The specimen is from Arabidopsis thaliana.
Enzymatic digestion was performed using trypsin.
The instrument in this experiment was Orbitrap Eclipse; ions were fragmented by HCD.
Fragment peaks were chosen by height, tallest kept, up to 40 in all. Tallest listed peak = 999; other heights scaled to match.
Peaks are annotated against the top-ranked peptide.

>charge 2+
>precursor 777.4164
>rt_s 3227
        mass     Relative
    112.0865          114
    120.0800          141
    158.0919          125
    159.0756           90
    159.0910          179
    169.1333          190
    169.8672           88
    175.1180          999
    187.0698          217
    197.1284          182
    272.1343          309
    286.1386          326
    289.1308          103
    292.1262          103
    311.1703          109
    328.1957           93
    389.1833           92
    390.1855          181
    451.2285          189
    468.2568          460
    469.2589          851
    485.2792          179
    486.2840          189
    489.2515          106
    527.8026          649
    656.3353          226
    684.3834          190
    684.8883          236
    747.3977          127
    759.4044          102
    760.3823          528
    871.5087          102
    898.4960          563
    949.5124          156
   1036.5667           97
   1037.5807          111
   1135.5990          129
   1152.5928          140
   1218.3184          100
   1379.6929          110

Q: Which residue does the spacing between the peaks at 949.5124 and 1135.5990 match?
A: The observed gap, 186.0866, agrees with the residue mass of tryptophan (W), 186.0793.

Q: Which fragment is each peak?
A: 175.1180 y1 +R | 898.4960 y7 | 527.8026 y8^2+ +R | 684.3834 y11^2+ +VVD | 187.0698 b2 +GE | 286.1386 b3 +V | 656.3353 b6 +VDR | 949.5124 b9 +PPV | 1135.5990 b10 +W | 1379.6929 b12 +LM | 158.0919 y1-NH3 | 289.1308 y2-NH3 | 1037.5807 y8-NH3 | 1152.5928 y9-NH3 | 159.0756 a2 | 169.1333 PV-CO internal | 197.1284 PV internal | 272.1343 DR internal | 468.2568 VDRP internal | 112.0865 immonium R-NH3 | 159.0910 immonium W | 684.8883 y11^2+ 13C

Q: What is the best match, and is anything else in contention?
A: {"GEVVDRPPVWLMR": "99%"}

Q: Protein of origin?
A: Uroporphyrinogen decarboxylase 2, chloroplastic (HEME2, O22886), residues 62 to 74; number of other genes with the same peptide: 3.

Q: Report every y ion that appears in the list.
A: y1, y7, y8 and y11.

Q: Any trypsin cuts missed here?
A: Missed sites: 0.

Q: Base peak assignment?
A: The signal at m/z 175.1180 corresponds to y1, namely the last residue (R), charge 1+.